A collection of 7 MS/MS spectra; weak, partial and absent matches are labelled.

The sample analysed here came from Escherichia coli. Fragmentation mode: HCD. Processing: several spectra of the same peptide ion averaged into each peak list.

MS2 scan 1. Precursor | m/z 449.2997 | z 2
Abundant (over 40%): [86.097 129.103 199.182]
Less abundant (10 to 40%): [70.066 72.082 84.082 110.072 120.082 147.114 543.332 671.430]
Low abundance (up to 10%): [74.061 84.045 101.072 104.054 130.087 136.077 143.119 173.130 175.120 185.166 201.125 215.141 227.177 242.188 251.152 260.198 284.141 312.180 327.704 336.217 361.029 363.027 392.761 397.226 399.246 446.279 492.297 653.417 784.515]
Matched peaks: 147.114 = y1, 260.198 = y2, 446.279 = y3, 543.332 = y4, 671.430 = y5, 336.217 = y5++, 784.515 = y6, 392.761 = y6++, 227.177 = b2, 129.103 = y1-H2O, 130.087 = y1-NH3, 242.188 = y2-H2O, 327.704 = y5-NH3++, 199.182 = a2, 284.141 = internal-PW, 397.226 = internal-PWL, 70.066 = P immonium, 84.082 = K-NH3 immonium, 86.097 = L/I immonium
Candidate: LIKPWLK [0.99]
Chemical formula: C46H76N10O8
Organism: Escherichia coli
Order not fixed by the main ion series: none

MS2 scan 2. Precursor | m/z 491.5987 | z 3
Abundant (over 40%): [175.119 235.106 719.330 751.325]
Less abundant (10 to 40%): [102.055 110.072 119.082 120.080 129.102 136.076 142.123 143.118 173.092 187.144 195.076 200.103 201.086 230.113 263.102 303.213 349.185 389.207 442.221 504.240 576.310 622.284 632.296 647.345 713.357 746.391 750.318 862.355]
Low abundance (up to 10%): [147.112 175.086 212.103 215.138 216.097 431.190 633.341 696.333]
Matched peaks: 175.119 = y1, 349.185 = y3, 576.310 = y5, 647.345 = y6, 713.357 = b6, 120.080 = b2-H2O++, 696.333 = b6-NH3
Candidate: KQLDNNLANISSR [0.90]
Chemical formula: C60H105N21O22
Organism: Escherichia coli
Order not fixed by the main ion series: K1-N6, N9-I10

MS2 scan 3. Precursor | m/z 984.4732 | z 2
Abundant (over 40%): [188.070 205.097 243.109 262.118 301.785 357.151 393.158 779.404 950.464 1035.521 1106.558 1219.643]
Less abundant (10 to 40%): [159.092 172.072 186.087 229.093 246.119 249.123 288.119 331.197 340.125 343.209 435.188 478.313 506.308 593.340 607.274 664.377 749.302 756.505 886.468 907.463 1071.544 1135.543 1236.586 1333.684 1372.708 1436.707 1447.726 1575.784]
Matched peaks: 205.097 = y1, 262.118 = y2, 393.158 = y3, 749.302 = y7, 506.308 = b5, 593.340 = b6, 664.377 = b7, 779.404 = b8, 907.463 = b9, 1035.521 = b10, 1106.558 = b11, 1219.643 = b12, 1333.684 = b13, 1447.726 = b15, 1575.784 = b16, 478.313 = a5, 172.072 = internal-NG, 186.087 = internal-GQ, 229.093 = internal-NGG, 243.109 = internal-GGQ, 357.151 = internal-NGGQ, 159.092 = W immonium
Candidate: LAIAHSADQQALNGGQMGW [0.99]
Chemical formula: C84H130N26O27S
Organism: Escherichia coli
Order not fixed by the main ion series: L1-H5

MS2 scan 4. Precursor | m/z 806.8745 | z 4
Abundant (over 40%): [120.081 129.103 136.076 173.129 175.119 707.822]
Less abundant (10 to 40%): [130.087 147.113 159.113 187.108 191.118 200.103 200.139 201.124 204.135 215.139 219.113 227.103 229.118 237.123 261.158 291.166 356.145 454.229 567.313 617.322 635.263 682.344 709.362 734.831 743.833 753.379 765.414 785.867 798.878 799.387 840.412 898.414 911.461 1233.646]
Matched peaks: 147.113 = y1, 204.135 = y2, 291.166 = y3, 454.229 = y4, 567.313 = y5, 682.344 = y6, 753.379 = y7, 840.412 = y8, 911.461 = y9, 898.414 = b8, 129.103 = y1-H2O, 130.087 = y1-NH3, 187.108 = y2-NH3, 201.124 = internal-DL-CO, 229.118 = internal-DL, 261.158 = internal-LF, 120.081 = F immonium, 136.076 = Y immonium
Candidate: KHELGSMDLFTGVMATYTDTDASADLYSGK [0.90]
Chemical formula: C139H214N34O50S2
Order not fixed by the main ion series: K1-D8, L9-D21

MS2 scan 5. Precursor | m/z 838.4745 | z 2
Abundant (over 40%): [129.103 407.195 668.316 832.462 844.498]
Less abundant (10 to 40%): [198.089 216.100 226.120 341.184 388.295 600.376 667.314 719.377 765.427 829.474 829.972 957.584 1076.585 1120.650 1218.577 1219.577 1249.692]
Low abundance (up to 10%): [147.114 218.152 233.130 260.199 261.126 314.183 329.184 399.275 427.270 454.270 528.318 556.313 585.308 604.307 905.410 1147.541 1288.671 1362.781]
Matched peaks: 147.114 = y1, 260.199 = y2, 388.295 = y3, 600.376 = y5, 844.498 = y7, 957.584 = y8, 1120.650 = y9, 1249.692 = y10, 1362.781 = y11, 314.183 = b3, 427.270 = b4, 556.313 = b5, 719.377 = b6, 832.462 = b7, 1076.585 = b9, 1288.671 = b11, 765.427 = b13++, 129.103 = y1-H2O, 399.275 = a4, 528.318 = a5, 829.474 = parent-H2O++, 829.972 = parent-NH3++, 341.184 = internal-PDK, 454.270 = internal-PDKL, 585.308 = internal-PFPDK
Candidate: KGQIEYIPFPDKLK [0.99]
Chemical formula: C80H126N18O21
Organism: Escherichia coli
Order not fixed by the main ion series: K1-Q3, P8-F9, P10-D11

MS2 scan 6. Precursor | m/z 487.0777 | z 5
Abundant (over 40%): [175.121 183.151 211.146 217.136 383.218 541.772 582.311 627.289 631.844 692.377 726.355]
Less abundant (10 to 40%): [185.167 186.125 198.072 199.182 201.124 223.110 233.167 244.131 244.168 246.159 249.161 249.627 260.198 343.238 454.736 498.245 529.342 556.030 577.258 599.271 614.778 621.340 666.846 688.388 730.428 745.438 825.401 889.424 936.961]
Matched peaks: 175.121 = y1, 692.377 = y5, 582.311 = y9++, 631.844 = y10++, 688.388 = y11++, 730.428 = b6, 201.124 = a2
Candidate: LDKYPLNVLIVDDIKPYKER [0.90]
Chemical formula: C113H183N27O32
Organism: Escherichia coli
Order not fixed by the main ion series: L1-L6, N7-L9, D12-K15, P16-E19

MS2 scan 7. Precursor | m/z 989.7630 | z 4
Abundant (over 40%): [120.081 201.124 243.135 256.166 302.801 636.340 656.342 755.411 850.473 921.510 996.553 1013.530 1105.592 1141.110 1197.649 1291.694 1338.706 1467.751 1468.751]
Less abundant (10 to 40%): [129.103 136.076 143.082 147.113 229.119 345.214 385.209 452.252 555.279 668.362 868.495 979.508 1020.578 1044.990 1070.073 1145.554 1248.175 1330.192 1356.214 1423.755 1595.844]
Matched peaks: 147.113 = y1, 636.340 = y6, 850.473 = y8, 921.510 = y9, 1020.578 = y10, 1468.751 = b26++, 129.103 = y1-H2O, 452.252 = y9-H2O++, 120.081 = F immonium, 136.076 = Y immonium
Candidate: LFSTGN(+0.98)HPIETLLPLYHLHAAGFEFEVATISGLMTK [0.60]